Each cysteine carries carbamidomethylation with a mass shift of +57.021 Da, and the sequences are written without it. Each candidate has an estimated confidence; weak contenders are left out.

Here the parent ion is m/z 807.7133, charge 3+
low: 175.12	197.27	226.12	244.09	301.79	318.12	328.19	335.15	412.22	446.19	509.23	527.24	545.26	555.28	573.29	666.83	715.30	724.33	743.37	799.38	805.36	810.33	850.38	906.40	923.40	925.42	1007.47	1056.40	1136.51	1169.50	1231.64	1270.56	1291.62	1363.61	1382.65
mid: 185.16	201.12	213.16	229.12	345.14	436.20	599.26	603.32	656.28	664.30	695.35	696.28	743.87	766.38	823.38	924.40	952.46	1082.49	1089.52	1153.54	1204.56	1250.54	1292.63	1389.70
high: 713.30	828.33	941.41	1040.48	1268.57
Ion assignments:
y7: 828.33
y8: 941.41
y6: 713.30
y9: 1040.48
b13: 1268.57
a2: 185.16
y5: 656.28
b2: 213.16
y3: 436.20
b12: 1153.54
y4: 599.26
int(TGAD): 345.14
y6-NH3: 696.28
b8: 823.38
int(DI-CO): 201.12
int(DI): 229.12
b11: 1082.49
y1: 175.12
y2: 335.15
int(DIV): 328.19
y2-NH3: 318.12
int(GAD): 244.09
b10-H2O: 1007.47
y7-H2O: 810.33
b6-H2O: 555.28
b6: 573.29
y8-H2O: 923.40
Best candidate: LVSDASSYTTGADIVIDGGYTCR, probability 0.99
Mods: only the fixed ones
Elemental formula: C102H161N27O39S
Theoretical neutral mass: 2420.1166 Da
Error: +0.6 ppm
Bonds covered: 15 of 22
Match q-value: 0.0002
Protein: L-xylulose reductase (SMACR_05842, A0A8S8ZL83)
Precursor neutral mass: 2420.118 Da
Peptide ends: one end was not made by the enzyme

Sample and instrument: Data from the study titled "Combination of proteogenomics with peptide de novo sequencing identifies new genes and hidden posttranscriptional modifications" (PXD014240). Sampled organism(s): Sordaria macrospora. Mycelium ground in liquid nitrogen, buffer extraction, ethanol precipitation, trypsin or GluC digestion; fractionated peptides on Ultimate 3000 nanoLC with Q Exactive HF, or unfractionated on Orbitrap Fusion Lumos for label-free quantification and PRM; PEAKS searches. The sample: strain: R19027 (wild type); genotype: wild type; genome: PRJNA391581; material: mycelium; time: 7 days; medium: BMM liquid medium; method: trypsin digestion, pH 8. The digesting enzyme was trypsin.